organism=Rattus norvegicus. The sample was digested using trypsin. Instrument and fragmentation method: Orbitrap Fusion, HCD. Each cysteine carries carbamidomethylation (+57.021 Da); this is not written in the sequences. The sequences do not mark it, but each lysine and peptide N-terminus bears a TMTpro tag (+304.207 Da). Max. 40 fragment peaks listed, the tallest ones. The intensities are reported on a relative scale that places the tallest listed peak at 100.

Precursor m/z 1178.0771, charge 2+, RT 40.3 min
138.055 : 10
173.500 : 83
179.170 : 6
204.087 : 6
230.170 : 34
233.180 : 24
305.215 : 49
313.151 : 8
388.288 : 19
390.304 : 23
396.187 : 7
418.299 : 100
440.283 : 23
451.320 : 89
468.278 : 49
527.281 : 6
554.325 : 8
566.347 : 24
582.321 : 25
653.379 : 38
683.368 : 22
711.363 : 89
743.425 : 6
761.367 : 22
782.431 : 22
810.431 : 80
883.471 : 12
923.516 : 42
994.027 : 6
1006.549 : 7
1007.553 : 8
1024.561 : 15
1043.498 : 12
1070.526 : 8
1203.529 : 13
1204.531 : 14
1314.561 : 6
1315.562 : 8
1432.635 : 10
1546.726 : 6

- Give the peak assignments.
  * 451.320 = y1
* 566.347 = y2
* 653.379 = y3
* 883.471 = y5
* 1043.498 = y6
* 1203.529 = y7
* 1432.635 = y9
* 468.278 = b1
* 582.321 = b2
* 711.363 = b3
* 810.431 = b4
* 923.516 = b5
* 1024.561 = b6
* 1314.561 = y8-17
* 1006.549 = b6-18
* 440.283 = a1
* 554.325 = a2
* 683.368 = a3
* 782.431 = a4
* 305.215 = intact tag
* 1007.553 = b6-18 isotope
* 1204.531 = y7 isotope
* 1315.562 = y8-17 isotope

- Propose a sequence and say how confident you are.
  YNEVLTQCCTESDK
Assignment confidence: 99%
Also possible: -

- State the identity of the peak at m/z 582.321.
  m/z 582.321 is assigned as b2, that is, the first 2 residues (YN), charge 1+.

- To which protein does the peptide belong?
  Albumin (Alb, P02770), residues 185 to 198.

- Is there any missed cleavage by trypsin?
  None were missed.

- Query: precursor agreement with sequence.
  From the calculated m/z, 1178.0762, an error of +0.7 ppm follows.